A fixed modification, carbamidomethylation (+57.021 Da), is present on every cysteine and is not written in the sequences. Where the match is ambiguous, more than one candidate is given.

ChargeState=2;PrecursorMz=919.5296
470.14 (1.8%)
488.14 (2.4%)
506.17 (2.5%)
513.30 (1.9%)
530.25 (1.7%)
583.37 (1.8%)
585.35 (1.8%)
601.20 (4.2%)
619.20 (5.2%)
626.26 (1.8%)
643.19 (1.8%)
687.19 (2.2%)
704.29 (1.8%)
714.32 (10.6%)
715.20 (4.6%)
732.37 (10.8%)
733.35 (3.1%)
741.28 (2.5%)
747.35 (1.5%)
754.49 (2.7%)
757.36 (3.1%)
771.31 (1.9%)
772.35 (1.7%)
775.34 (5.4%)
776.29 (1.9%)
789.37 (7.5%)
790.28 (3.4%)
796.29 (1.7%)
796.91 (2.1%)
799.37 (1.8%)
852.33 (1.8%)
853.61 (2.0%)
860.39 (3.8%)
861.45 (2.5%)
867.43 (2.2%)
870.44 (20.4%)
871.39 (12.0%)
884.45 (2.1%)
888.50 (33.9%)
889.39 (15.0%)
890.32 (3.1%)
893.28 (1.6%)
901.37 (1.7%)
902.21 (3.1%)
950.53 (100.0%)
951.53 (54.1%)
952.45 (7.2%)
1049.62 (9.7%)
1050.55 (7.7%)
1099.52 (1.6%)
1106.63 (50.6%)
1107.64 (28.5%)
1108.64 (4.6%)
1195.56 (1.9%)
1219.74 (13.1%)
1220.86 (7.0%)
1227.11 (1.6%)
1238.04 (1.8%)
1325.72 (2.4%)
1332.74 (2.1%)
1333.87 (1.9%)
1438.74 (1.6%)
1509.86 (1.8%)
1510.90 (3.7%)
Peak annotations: 488.14 (b5-H2O), 506.17 (b5), 513.30 (y5), 601.20 (b6-H2O), 619.20 (b6), 714.32 (b7-H2O), 715.20 (b7-H2O iso1), 732.37 (b7), 733.35 (b7 iso1), 754.49 (y7), 789.37 (b8), 790.28 (b8 iso1), 860.39 (a9), 870.44 (b9-H2O), 871.39 (b9-H2O iso1), 888.50 (b9), 889.39 (b9 iso1), 950.53 (y9), 951.53 (y9 iso1), 1049.62 (y10), 1050.55 (y10 iso1), 1106.63 (y11), 1107.64 (y11 iso1), 1219.74 (y12), 1220.86 (y12 iso1), 1325.72 (b13), 1332.74 (y13), 1333.87 (y13 iso1), 1509.86 (b15)
Top candidate: FATADLIGVPVQIIAGPR
Assignment confidence: very strong, 99%
Other contenders: nothing close
Mods: none
Theoretical neutral mass: 1837.0462 Da
Error: -0.8 ppm
Matched intensity: 84%
Backbone bonds with an ion: 8 of 17
Measured neutral mass: 1837.045 Da
Residues the ladder does not order: F1-D5, P10-V11, Q12-I13, I14-A15, G16-R18

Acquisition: Species sampled: Rhizobium cf. leguminosarum. The sample: material: whole cell lysate; treatment: sulfoquinovose. The digestion used trypsin. Acquisition details: instrument LTQ Orbitrap Elite, fragmentation CID. Low-resolution MS/MS; allow 0.5 m/z on fragment masses.